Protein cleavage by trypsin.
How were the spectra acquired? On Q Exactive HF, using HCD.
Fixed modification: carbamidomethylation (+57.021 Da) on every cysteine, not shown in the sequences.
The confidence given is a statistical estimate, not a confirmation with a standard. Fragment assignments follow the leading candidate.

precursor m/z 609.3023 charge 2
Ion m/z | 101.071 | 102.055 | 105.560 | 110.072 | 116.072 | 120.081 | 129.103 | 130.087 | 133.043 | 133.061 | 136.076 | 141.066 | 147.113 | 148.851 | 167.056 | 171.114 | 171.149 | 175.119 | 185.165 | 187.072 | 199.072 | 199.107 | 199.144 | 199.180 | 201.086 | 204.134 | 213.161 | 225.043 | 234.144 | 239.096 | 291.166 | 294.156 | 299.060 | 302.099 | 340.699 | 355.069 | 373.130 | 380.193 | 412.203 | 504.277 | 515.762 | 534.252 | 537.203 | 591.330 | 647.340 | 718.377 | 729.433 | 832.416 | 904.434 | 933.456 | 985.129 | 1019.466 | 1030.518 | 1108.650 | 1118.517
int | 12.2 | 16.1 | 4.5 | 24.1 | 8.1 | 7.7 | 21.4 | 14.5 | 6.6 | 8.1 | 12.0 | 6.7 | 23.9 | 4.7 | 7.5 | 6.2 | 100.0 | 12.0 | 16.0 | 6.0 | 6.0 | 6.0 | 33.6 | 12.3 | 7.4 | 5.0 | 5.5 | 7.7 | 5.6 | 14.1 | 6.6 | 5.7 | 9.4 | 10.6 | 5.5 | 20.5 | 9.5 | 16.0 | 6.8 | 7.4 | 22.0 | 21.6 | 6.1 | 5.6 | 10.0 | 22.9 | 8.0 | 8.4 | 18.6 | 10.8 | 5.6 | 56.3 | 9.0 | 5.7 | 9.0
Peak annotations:
* 147.113 = y1
* 204.134 = y2
* 291.166 = y3
* 534.252 = y5
* 647.340 = y6
* 718.377 = y7
* 904.434 = y9
* 1019.466 = y10
* 199.144 = b2
* 129.103 = y1-H2O
* 130.087 = y1-NH3
* 171.149 = a2
* 187.072 = GE internal
* 201.086 = EA internal
* 302.099 = DGE internal
* 102.055 = imm. E
Candidates: {"VVDGEAINESGK": "confident, 99%"}
Mods: none | Formula: C50H84N14O21 | Calculated monoisotopic mass: 1216.5935 Da | Precursor mass error: -2.9 ppm | Intensity explained: 51% | Backbone bonds with an ion: 8 of 11 | Peptide ends: one end was not made by the enzyme